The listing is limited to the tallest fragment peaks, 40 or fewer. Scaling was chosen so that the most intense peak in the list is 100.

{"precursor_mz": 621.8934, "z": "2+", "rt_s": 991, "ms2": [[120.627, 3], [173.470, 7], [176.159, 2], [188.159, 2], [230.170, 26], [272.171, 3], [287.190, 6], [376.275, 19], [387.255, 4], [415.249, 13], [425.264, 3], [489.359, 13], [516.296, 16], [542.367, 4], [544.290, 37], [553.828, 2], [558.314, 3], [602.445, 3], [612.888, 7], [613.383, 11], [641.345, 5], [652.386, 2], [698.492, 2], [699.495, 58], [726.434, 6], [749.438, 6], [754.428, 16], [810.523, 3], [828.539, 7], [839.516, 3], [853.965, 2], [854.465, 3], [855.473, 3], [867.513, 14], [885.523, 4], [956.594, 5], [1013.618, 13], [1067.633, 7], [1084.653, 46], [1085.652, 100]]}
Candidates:
1. [TMT6plex]-GQEPILK[TMT6plex] - 99%
Calculated monoisotopic mass: 1241.7749 Da
Mass error: -2.1 ppm
Backbone bonds with an ion: 6 of 6
From protein: Nuclear movement protein nudC (CTHT_0060780, G0SF47)
Protein positions: 89-95
Observed mass: 1241.772 Da
Stretches of unproven order: none
Marked peaks:
* 699.495 = y4
* 544.290 = b3
* 230.170 = whole tag
* 376.275 = y1
* 754.428 = b5
* 516.296 = a3
* 867.513 = b6
* 415.249 = b2
* 489.359 = y2
* 613.383 = precursor-NH3(2+)
* 828.539 = y5
* 612.888 = precursor-H2O(2+)
* 287.190 = b1
* 726.434 = a5
* 641.345 = b4
* 956.594 = y6
* 387.255 = a2
* 602.445 = y3
* 810.523 = y5-H2O
* 839.516 = a6

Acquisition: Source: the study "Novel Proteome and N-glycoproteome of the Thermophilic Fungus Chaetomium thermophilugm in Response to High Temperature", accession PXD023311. Species: Thermochaetoides thermophila. The sample was digested using trypsin. Run on Q Exactive Plus, fragmented with HCD.